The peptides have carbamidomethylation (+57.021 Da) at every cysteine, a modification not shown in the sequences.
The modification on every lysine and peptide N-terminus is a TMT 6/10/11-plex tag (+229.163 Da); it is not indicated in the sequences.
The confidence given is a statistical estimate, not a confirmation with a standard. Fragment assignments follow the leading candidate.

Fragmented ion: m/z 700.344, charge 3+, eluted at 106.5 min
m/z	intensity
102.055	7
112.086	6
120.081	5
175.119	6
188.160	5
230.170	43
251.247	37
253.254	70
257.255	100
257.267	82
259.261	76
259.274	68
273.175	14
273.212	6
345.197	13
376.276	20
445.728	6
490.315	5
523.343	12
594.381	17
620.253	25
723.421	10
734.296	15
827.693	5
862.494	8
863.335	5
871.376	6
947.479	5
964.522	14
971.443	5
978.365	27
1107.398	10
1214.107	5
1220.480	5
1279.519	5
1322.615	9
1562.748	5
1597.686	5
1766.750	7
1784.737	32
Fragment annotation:
376.28 y1
523.34 y2
594.38 y3
723.42 y4
345.20 b1
620.25 b3
734.30 b4
863.34 b5
978.37 b6
1107.40 b7
1220.48 b8
862.49 y5-NH3
102.06 imm(E)
112.09 imm(R-NH3)
120.08 imm(F)
230.17 tag ion
Top candidate: DCDNEDELREAFK - 0.99
Molecular formula: C82[13C]8H141N21[15N]2O32S
Theoretical neutral mass: 2098.0043 Da
Bonds covered: 11 of 12
From protein: Sulfhydryl light chain (MGAL_10B062531, A0A8B6FVU8)
Residues: 418-430
Species: Mytilus galloprovincialis
Neutral mass: 2098.010 Da

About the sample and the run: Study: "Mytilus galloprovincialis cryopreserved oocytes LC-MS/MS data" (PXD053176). Sample: Mytilus galloprovincialis. Sample details: material: oocytes; multiplexed conditions: seawater control, DMSO 1.5 M, ethylene glycol 1.5 M, each cryoprotectant with flash freezing or monitored slow freezing; fraction: 1. Peptides were produced with trypsin as the protease. Instrument = LTQ Orbitrap Elite.